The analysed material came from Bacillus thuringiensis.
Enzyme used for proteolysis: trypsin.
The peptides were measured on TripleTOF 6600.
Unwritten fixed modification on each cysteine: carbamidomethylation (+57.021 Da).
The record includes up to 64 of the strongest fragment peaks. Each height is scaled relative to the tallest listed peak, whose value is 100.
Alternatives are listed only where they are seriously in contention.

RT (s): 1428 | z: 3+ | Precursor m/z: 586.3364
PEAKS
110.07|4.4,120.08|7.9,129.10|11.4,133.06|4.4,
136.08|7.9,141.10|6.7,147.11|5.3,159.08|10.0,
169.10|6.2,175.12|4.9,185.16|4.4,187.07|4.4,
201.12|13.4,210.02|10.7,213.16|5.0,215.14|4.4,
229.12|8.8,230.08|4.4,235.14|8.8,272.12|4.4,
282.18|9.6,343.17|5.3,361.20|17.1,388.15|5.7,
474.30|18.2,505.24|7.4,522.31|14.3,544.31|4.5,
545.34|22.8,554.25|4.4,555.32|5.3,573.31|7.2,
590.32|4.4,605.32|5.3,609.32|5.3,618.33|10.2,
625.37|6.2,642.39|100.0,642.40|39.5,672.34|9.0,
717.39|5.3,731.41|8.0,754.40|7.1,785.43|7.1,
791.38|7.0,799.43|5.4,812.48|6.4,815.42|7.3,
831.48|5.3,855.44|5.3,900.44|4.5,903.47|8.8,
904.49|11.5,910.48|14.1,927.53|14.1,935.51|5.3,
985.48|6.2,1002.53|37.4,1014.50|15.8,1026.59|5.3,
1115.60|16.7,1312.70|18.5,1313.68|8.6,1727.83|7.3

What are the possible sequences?
FKNDILVDGIPALVSR (confident, 99%)

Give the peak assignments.
175.12 y1, 474.30 y4, 545.34 y5, 642.39 y6, 927.53 y9, 1026.59 y10, 505.24 b4, 618.33 b5, 731.41 b6, 1002.53 b9, 1115.60 b10, 625.37 y6-NH3, 812.48 b7-H2O, 169.10 int. PA, 201.12 int. DI-CO, 213.16 int. LV, 229.12 int. DI, 230.08 int. ND, 272.12 int. VDG, 282.18 int. IPA, 120.08 immonium F

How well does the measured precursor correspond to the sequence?
Expected m/z 586.3367; deviation -0.5 ppm.

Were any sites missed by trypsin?
1, C-terminal to K2.